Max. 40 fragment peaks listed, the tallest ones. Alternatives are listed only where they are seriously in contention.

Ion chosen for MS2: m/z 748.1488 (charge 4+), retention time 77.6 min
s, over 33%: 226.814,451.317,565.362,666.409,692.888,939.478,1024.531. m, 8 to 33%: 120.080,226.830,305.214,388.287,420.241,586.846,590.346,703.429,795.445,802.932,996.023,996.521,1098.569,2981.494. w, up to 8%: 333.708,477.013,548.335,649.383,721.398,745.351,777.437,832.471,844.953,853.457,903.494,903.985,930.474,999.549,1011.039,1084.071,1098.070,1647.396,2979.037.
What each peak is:
ion	m/z
y1 +K[TMTpro]	451.32
y2 +N	565.36
y3 +T	666.41
y3++	333.71
y4 +E	795.45
y6 +GF	999.55
b1 +[TMTpro]-D	420.24
b3 +IG	590.35
b4 +I	703.43
b5 +E	832.47
b8++ +AIR	586.85
b10++ +PN[Deamidated]	692.89
b11++ +G	721.40
b12++ +Y	802.93
b13++ +T	853.46
b15++ +GD	939.48
b16++ +I	996.02
b17++ +G	1024.53
b18++ +F	1098.07
y2-NH3	548.34
y3-NH3	649.38
y4-H2O	777.44
b15-H2O++	930.47
Imm-F	120.08
whole tag	305.21
b16++ isotope	996.52
b18++ isotope	1098.57
Candidate peptides:
1. [TMTpro]-DIGIEAIRPN[Deamidated]GYTGDIGFETNK[TMTpro] [very likely]
Theoretical neutral mass: 2988.5690 Da
Mass error: -1.0 ppm
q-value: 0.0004
Protein match: Methionine aminopeptidase (map, Q6MNC1)
Protein positions: 133-154
Organism: Bdellovibrio bacteriovorus

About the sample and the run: The sample was digested using trypsin. What were the spectra measured on? Orbitrap Fusion Lumos.